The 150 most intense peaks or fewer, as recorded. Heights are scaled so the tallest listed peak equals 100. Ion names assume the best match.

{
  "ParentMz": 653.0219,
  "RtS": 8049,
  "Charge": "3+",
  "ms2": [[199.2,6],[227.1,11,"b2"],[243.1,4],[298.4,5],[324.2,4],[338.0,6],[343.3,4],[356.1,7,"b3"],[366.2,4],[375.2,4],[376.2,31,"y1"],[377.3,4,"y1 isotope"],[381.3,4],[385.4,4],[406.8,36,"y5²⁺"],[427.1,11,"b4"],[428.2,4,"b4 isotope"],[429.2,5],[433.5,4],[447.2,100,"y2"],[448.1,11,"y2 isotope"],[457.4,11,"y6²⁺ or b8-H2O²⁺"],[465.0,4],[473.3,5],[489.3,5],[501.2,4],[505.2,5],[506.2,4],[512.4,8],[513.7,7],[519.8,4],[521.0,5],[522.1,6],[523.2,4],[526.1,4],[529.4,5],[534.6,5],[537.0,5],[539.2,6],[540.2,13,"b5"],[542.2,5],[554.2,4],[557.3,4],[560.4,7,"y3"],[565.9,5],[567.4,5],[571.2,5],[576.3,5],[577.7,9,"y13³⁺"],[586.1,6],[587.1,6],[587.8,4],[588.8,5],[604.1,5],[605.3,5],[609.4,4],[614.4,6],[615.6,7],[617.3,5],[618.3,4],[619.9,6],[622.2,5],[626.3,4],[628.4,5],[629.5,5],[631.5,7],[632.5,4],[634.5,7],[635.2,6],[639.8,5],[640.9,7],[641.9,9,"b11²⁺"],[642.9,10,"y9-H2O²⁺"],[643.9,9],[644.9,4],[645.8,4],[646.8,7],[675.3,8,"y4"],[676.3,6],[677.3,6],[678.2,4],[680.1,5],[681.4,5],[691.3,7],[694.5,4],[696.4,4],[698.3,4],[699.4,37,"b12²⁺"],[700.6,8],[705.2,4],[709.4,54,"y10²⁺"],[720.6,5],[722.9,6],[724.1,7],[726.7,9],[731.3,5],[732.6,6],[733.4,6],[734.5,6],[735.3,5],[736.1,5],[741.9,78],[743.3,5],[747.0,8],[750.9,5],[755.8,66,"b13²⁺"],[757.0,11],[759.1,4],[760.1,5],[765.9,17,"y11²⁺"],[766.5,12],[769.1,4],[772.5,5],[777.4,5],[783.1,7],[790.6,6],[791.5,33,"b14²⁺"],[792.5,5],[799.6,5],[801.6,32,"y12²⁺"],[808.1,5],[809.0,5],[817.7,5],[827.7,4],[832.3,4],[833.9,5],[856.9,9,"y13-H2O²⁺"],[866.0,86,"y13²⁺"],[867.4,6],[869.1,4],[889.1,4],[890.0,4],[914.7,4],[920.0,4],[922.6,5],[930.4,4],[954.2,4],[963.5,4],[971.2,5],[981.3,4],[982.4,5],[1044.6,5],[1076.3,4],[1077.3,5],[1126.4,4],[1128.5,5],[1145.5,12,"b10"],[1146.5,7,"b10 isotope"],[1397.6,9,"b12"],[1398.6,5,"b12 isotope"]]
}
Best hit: LLEALDEM[Oxidation]LTHDIAK[TMT6plex]
Probability correct: 99%
Not ruled out: n/a
Modifications: oxidation on M8 and a TMT 6/10/11-plex tag on K15
Formula: C83[13C]4H146N19[15N]O28S
Precursor mass error: -0.1 ppm
Share of listed intensity explained: 48%
Cleavages seen: 9 of 14
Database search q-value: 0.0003
Precursor neutral mass: 1956.044 Da
Order not shown by the fragments: D6-T10

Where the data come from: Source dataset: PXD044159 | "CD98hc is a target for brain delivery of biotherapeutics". Sample source (organism): Homo sapiens. Proteins were digested with trypsin. Instrument: Orbitrap Fusion; fragmentation: CID. Fragment masses are of low resolution, good to about 0.5 m/z.